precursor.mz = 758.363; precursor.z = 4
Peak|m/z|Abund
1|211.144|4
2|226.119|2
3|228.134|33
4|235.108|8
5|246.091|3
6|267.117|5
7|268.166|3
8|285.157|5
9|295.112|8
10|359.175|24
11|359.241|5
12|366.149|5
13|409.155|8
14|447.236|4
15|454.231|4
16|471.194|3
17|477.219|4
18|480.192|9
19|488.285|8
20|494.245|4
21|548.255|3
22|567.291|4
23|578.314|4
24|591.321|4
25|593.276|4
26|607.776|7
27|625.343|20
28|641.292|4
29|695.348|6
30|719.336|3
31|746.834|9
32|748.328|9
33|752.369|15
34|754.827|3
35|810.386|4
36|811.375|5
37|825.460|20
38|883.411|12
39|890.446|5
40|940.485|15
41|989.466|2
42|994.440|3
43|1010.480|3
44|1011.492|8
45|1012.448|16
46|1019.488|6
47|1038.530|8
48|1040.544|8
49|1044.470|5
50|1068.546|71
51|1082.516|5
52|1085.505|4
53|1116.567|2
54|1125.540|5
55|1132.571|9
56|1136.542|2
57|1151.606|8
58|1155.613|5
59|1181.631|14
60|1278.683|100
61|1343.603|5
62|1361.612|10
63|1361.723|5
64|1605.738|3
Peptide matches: {"HSDNKIDFQEFM[+15.9949]IMPLGADSIHEAIR": "60%", "HSDNKIDFQEFMIM[+15.9949]PLGADSIHEAIR": "30%"}
Observed mass: 3029.423 Da
Peak identities (first sequence):
- 211.14: int. PL
- 267.12: int. FM[+15.9949]-CO
- 268.17: int. PLG
- 295.11: int. FM[+15.9949]
- 359.24: y3
- 454.23: int. PLGAD
- 488.29: y4
- 591.32: y11 2+
- 607.78: b10 2+
- 625.34: y5
- 695.35: b6
- 754.83: b12 2+
- 810.39: b7
- 811.38: b13 2+
- 825.46: y7
- 940.49: y8
- 1010.48: b17 2+
- 1068.55: y10
- 1085.51: b9
- 1181.63: y11
- 1278.68: y12
- 1343.60: b11-H2O
- 1361.61: b11

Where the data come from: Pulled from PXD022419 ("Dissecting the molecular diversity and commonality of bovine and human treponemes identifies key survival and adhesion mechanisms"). Experimental condition: organism: Treponema phagedenis; material: cell pellet. Protease for the digest: trypsin. The data come from Q Exactive.